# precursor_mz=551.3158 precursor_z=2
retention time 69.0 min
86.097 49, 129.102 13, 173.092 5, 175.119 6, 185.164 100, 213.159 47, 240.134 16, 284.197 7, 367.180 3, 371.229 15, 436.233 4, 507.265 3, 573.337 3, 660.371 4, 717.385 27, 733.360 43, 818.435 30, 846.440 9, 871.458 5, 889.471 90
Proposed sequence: VIATGSGEVIR
Probability correct: 0.99
Mods: none
Formula: C47H84N14O16
Theoretical neutral mass: 1100.6190 Da
Matched intensity: 79%
Source protein: Flagellin FlaG (PP_4377, Q88ES6)
Residues: 78-88
Neutral mass: 1100.617 Da
Annotated peaks:
86.097 49 "Imm-L/I", 129.102 13 "?", 173.092 5 "AT internal", 175.119 6 "y1", 185.164 100 "a2", 213.159 47 "b2", 240.134 16 "?", 284.197 7 "b3", 367.180 3 "?", 371.229 15 "?", 436.233 4 "y9-H2O++", 507.265 3 "?", 573.337 3 "y5", 660.371 4 "y6", 717.385 27 "y7", 733.360 43 "?", 818.435 30 "y8", 846.440 9 "?", 871.458 5 "y9-H2O", 889.471 90 "y9"

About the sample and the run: The origin of the sample is Pseudomonas putida KT2440. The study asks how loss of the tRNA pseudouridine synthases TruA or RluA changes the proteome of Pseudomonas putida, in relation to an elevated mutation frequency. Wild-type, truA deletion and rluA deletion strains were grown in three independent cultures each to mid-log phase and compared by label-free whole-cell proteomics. Sample details: strain: PaW85 (KT2440 isogenic); material: whole cells; genotype: wild type; medium: M9 glucose + casamino acids; time: mid-log phase. The protease here was trypsin. Instrument for these spectra: LTQ Orbitrap XL.